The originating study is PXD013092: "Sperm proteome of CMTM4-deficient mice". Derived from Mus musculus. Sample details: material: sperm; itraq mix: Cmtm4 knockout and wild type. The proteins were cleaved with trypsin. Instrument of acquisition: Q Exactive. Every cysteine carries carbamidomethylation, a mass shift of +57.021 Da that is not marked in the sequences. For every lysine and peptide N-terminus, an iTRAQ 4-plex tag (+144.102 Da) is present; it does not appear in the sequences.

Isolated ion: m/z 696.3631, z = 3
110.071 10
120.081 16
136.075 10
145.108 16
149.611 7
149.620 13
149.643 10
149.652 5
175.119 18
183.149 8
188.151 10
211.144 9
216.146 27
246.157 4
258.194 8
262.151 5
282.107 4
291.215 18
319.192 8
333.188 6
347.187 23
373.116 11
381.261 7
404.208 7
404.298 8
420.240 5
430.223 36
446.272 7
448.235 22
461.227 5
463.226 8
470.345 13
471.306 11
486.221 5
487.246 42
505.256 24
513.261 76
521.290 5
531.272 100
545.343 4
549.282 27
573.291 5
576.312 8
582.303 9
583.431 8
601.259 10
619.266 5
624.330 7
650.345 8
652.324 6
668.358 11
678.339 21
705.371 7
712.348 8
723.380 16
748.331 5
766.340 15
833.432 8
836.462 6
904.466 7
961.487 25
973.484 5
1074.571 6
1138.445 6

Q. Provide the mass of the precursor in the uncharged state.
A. Evaluating 3 × (m/z − 1.00728) gives 2086.067 Da.

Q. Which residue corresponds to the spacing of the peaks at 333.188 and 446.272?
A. For a gap of 113.084, the match is leucine or isoleucine (L/I), with residue mass 113.084.

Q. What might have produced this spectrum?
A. AM[+15.9949]TTFLSTLGAQCVIASR
Certainty: firm

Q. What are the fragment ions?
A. 216.146 b1 | 961.487 y9 | 175.119 y1 | 120.081 imm(F) | 145.108 tag ion | 188.151 a1 | 833.432 y7 | 712.348 b5 | 446.272 y4 | 904.466 y8 | 705.371 y6 | 1074.571 y10 | 333.188 y3 | 262.151 y2 | 545.343 y5

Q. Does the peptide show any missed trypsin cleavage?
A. There are none.